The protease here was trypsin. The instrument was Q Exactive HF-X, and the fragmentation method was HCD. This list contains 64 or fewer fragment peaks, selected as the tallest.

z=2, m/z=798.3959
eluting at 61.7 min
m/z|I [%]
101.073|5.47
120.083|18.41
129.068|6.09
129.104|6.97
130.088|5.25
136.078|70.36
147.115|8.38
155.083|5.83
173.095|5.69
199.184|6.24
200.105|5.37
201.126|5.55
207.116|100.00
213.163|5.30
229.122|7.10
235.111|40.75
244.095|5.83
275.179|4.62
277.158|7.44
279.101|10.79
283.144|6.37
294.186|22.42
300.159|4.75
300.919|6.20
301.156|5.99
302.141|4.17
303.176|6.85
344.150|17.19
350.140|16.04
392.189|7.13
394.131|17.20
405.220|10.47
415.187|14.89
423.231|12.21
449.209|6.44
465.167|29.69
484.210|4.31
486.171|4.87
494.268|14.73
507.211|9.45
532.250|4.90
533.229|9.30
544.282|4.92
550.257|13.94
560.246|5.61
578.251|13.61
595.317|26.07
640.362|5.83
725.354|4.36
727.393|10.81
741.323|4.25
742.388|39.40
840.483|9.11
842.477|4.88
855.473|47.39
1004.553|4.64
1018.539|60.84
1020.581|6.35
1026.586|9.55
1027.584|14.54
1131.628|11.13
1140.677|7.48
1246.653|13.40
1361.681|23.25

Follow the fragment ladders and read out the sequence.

In neutral form, the 2+ precursor at m/z 798.3959 has a mass of 1594.777 Da.

Beginning at water plus a proton (19.018), read the y ions from the C-terminus:
y1 147.115: +128.097 = K
y2 294.186: +147.071 = F
y3 423.231: +129.045 = E
y4 494.268: +71.037 = A
y5 595.317: +101.049 = T
y6 742.388: +147.071 = F
y7 855.473: +113.085 = L/I
y8 1018.539: +163.066 = Y
y9 1131.628: +113.089 = L/I
y10 1246.653: +115.025 = D
y11 1361.681: +115.028 = D
What remains between the final y ion and the whole peptide (MH+)? 234.10 = a gap consistent with A + Y, or F + S, or H + P

Beginning at a proton (1.007), read the b ions from the N-terminus:
b2 235.111: +234.104 = a gap consistent with A + Y, or F + S, or H + P
b3 350.140: +115.029 = D
b4 465.167: +115.027 = D
b5 578.251: +113.084 = L/I
b6 741.323: +163.072 = Y

Putting the steps together: [gap 234.104]DDLYLFTAEFK. This is not a full sequence. L is written for L/I.

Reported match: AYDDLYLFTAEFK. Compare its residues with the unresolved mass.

- AY: calculated 234.100, observed 234.104
Whole peptide: calculated 1594.756 Da, measured 1594.777.

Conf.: very strong
Identified fragments: y1 = 147.115; y2 = 294.186; y3 = 423.231; y4 = 494.268; y5 = 595.317; y6 = 742.388; y7 = 855.473; y8 = 1018.539; y9 = 1131.628; y10 = 1246.653; y11 = 1361.681; b2 = 235.111; b3 = 350.140; b4 = 465.167; b5 = 578.251; b6 = 741.323; y1-H2O = 129.104; y1-NH3 = 130.088; y2-NH3 = 277.158; y3-H2O = 405.220; y6-NH3 = 725.354; b5-H2O = 560.246; a2 = 207.116; a5 = 550.257; internal TA-H2O = 155.083; internal TA = 173.095; internal DL-CO = 201.126; internal DL = 229.122; internal YD = 279.101; internal TAE = 302.141; internal DDL = 344.150; internal DLY = 392.189; internal YDD = 394.131; internal FTAE = 449.209; imm. F = 120.083; imm. Y = 136.078